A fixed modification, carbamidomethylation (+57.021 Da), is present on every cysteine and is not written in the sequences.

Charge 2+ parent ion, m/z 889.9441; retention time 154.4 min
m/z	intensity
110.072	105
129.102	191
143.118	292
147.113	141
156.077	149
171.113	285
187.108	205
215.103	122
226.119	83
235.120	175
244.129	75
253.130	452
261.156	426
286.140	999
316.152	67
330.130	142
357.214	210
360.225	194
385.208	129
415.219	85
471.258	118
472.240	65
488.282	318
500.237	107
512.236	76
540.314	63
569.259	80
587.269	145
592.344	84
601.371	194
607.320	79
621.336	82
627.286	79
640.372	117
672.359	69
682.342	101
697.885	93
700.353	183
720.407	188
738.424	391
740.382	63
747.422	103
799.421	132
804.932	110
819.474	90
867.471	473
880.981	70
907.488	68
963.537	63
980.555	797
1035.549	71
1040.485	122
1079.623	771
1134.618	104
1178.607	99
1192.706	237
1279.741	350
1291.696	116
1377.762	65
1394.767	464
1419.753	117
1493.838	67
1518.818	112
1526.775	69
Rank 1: FDVHQLANDPYLLPH
Conf.: tentative
Neutral mass: 1777.874 Da
What each peak is:
110.072 → imm. H
156.077 → y_1
235.120 → y_2-H2O
253.130 → y_2
512.236 → b_9-NH3^2
569.259 → b_10^2
627.286 → b_5
700.353 → y_12-H2O^2
740.382 → b_6
1040.485 → b_9
1526.775 → b_13

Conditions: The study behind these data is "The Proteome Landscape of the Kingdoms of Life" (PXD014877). Experimental condition: organism: Gallus gallus; fraction: high-pH fraction 7. Proteins were subjected to digestion with trypsin. Fragmentation by HCD; spectra measured on Q Exactive.